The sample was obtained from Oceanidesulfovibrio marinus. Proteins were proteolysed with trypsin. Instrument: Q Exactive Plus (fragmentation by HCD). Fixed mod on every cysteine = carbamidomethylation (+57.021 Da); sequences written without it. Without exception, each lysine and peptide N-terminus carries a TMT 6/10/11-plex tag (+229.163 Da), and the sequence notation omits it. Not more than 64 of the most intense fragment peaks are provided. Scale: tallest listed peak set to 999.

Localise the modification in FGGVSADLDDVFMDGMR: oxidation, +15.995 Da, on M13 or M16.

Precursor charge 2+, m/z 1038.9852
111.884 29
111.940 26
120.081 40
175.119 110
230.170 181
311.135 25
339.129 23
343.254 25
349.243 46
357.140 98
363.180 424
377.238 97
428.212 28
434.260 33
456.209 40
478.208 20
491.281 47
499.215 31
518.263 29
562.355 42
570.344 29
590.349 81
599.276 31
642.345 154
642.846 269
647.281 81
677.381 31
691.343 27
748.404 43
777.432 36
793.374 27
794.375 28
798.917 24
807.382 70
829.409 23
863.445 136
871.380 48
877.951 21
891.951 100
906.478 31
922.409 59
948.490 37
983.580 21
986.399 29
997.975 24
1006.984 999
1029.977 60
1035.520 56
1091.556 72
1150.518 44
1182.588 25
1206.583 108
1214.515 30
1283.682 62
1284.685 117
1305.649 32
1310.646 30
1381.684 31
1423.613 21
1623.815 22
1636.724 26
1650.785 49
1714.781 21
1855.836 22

M13 is the modified position, so the peptide reads FGGVSADLDDVFM[Oxidation]DGMR. The fragment evidence, y3 at 363.180, y4 at 478.208 and b14 at 1714.781, agrees with M13 but not with M16.

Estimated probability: 0.99
Matched peaks:
120.081: imm. F
175.119: y1
230.170: intact tag
349.243: a1
363.180: y3
377.238: b1
434.260: b2
478.208: y4
491.281: b3
562.355: a4
590.349: b4
677.381: b5
807.382: y7-CH4SO
863.445: b7
871.380: y7
922.409: y8-CH4SO
986.399: y8
1006.984: prec-CH4SO²⁺
1029.977: prec-H2O²⁺
1091.556: b9
1150.518: y10-CH4SO
1206.583: b10
1214.515: y10
1305.649: b11
1423.613: y13-CH4SO
1636.724: y16-CH4SO
1650.785: b14-CH4SO
1714.781: b14